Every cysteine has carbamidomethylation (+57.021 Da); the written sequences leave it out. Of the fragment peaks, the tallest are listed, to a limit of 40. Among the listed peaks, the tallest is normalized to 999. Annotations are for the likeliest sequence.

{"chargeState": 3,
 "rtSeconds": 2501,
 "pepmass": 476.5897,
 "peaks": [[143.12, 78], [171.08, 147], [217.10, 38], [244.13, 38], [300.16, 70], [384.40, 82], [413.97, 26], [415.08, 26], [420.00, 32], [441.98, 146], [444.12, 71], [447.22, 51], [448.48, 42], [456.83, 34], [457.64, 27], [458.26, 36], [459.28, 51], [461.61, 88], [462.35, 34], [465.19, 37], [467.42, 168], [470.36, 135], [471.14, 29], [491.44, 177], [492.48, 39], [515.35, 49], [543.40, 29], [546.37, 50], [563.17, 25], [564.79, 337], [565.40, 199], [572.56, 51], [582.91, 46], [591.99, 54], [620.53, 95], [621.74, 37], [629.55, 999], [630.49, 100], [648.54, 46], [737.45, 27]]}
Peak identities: 543.40 y5, 384.40 y7^2 +SH, 441.98 y8^2 +D, 491.44 y9^2 +V, 564.79 y10^2 +F, 629.55 y11^2 +E, 171.08 b2 +GL, 300.16 b3 +E, 447.22 b4 +F, 546.37 b5 +V, 217.10 y2-NH3, 620.53 y11-H2O^2, 143.12 a2
Putative IDs: {"GLEFVDSHPVLSK": "99%"}
Mods: none; Molecular formula: C65H102N16O20; Error: +1.1 ppm; Intensity explained: 60%; From protein: 2-C-methyl-D-erythritol 4-phosphate cytidylyltransferase (ispD, U1GJE8); Location: 89-101; Taxon: Cutibacterium granulosum; Measured neutral mass: 1426.747 Da; Order taken from the database: G1-L2, S7-H8, P9-K13

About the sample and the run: The biological material was derived from Cutibacterium granulosum DSM 20700. Proteolytic enzyme: trypsin. Acquired on Orbitrap Fusion Lumos with CID. Low-resolution MS/MS; allow 0.5 m/z on fragment masses.